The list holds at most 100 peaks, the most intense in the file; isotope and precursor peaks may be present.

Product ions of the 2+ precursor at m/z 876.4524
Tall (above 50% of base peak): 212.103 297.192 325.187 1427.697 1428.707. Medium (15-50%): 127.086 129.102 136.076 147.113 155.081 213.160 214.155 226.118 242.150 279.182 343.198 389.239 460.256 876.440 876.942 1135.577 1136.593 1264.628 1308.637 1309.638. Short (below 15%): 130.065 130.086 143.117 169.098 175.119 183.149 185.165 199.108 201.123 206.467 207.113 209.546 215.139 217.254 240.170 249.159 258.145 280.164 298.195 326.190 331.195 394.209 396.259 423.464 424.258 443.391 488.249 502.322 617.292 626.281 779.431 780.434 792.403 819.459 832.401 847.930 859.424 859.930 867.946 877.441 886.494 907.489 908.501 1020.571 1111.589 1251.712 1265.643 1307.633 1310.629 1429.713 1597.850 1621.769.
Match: GPGIYEDLQNYILEK
Probability correct: 99%
Not ruled out: none in contention
Modifications: none
Molecular formula: C80H122N18O26
Error: +7.1 ppm
Backbone bonds with an ion: 12 of 14
Protein match: Thioredoxin-related transmembrane protein 4 (Tmx4, Q8C0L0)
Position in protein: 120-134
Order not fixed by the main ion series: N10-Y11, L13-E14
Labelled peaks: 127.086 (a2), 129.102 (y1-H2O), 130.086 (y1-NH3), 136.076 (immonium Y), 147.113 (y1), 155.081 (b2), 212.103 (b3), 214.155 (int. LQ-CO), 242.150 (int. LQ), 258.145 (y2-H2O), 297.192 (a4), 298.195 (a4 M+1), 325.187 (b4), 326.190 (b4 M+1), 389.239 (y3), 460.256 (a5), 488.249 (b5), 502.322 (y4), 617.292 (b6), 779.431 (y6), 780.434 (y6 M+1), 847.930 (y14++), 876.440 (precursor++), 876.942 (precursor++ M+1), 877.441 (precursor++ M+2), 907.489 (y7), 1020.571 (y8), 1264.628 (y10), 1427.697 (y11), 1428.707 (y11 M+1), 1429.713 (y11 M+2)

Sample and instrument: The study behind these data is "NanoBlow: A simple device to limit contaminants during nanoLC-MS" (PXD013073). Source species: Mus musculus. Experimental condition: material: brain tryptic digest; dose: 100 ng peptide injected. The peptides result from digestion with trypsin. The spectra come from Q Exactive, and fragmentation was by HCD.